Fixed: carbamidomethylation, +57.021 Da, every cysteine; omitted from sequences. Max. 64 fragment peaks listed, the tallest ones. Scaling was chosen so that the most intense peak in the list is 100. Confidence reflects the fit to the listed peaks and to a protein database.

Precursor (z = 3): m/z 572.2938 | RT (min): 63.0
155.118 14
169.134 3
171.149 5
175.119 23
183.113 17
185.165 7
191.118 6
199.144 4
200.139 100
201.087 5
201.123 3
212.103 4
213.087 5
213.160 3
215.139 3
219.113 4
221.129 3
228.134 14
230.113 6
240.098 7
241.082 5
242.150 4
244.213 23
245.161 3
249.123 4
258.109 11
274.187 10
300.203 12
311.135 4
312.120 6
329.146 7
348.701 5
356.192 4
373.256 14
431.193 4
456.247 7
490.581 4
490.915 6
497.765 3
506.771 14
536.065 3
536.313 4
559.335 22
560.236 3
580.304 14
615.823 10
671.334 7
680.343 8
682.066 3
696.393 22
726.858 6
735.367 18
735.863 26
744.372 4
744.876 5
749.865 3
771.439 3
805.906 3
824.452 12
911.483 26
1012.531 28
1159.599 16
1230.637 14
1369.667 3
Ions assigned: {"y1": 175.12, "y2": 274.19, "y3": 373.26, "y4": 559.34, "y5": 696.39, "y5^2": 348.70, "y6": 824.45, "y7": 911.48, "y7^2": 456.25, "y8": 1012.53, "y8^2": 506.77, "y9": 1159.60, "y9^2": 580.30, "y10": 1230.64, "y10^2": 615.82, "y11^2": 680.34, "y12^2": 744.37, "b2": 228.13, "b3": 356.19, "y8-18^2": 497.77, "y11-18^2": 671.33, "y12-18^2": 735.37, "y12-17^2": 735.86, "a2": 200.14, "internal VV-28": 171.15, "internal AF-28": 191.12, "internal VV": 199.14, "internal EA": 201.09, "internal AF": 219.11, "internal FT-28": 221.13, "internal QE-28": 230.11, "internal QE-18": 240.10, "internal IQ": 242.15, "internal FT": 249.12, "internal QE": 258.11, "internal QEA-18": 311.14, "internal QEA": 329.15, "y12^2 isotope": 744.88}
Candidate: NIQEAFTSQHWVVR (0.99)
Modified residues: none
Chemical formula: C77H115N23O22
Theoretical neutral mass: 1713.8587 Da
Cleavages seen: 12 of 13

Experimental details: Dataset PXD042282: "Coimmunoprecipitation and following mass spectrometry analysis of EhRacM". The sample was taken from Entamoeba histolytica HM-1:IMSS. Experimental condition: strain: HM-1:IMSS; material: trophozoites; genotype: empty vector (pEhEx-HA mock); treatment: DSP crosslinking; medium: BIS medium; extract: anti-HA co-immunoprecipitation eluate. Proteins were digested with trypsin. Source instrument: Orbitrap Fusion Lumos.